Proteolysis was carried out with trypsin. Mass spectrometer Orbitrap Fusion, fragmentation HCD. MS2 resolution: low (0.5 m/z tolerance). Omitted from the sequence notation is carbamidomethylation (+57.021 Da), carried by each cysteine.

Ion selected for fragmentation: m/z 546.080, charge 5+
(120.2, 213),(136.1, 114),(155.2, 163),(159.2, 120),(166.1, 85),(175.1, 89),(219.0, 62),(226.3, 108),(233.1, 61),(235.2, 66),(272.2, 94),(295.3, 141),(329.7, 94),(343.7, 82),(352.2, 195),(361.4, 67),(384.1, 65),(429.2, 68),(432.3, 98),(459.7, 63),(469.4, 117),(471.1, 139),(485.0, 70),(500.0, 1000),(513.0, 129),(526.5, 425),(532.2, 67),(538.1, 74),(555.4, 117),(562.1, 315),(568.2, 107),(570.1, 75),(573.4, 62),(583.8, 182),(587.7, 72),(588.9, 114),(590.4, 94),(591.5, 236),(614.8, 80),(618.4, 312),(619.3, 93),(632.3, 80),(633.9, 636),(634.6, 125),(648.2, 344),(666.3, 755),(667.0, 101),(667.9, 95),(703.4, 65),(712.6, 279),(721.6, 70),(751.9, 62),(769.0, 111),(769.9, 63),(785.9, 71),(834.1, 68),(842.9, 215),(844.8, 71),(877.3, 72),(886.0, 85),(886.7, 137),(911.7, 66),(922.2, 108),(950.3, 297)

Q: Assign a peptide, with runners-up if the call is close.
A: YAHVFLPGASFLEKDGTFTNAERR
ID confidence: secure, 99%
Competing matches: none

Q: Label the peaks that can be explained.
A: {"120.2": "imm F", "136.1": "imm Y", "166.1": "y2(2+)", "175.1": "y1", "235.2": "b2", "471.1": "b4", "526.5": "y9(2+)", "562.1": "y14(3+)", "583.8": "y10(2+)", "590.4": "a5", "614.8": "y16(3+)", "618.4": "b5", "619.3": "b5+i", "633.9": "y17(3+)", "648.2": "y11(2+)", "666.3": "y18(3+)", "712.6": "y12(2+)", "769.0": "y13(2+)", "785.9": "y21(3+)", "842.9": "y14(2+)", "886.0": "y15(2+)", "950.3": "y17(2+)"}

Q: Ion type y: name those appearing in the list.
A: y1, y2, y9, y10, y11, y12, y13, y14, y15, y16, y17, y18 and y21.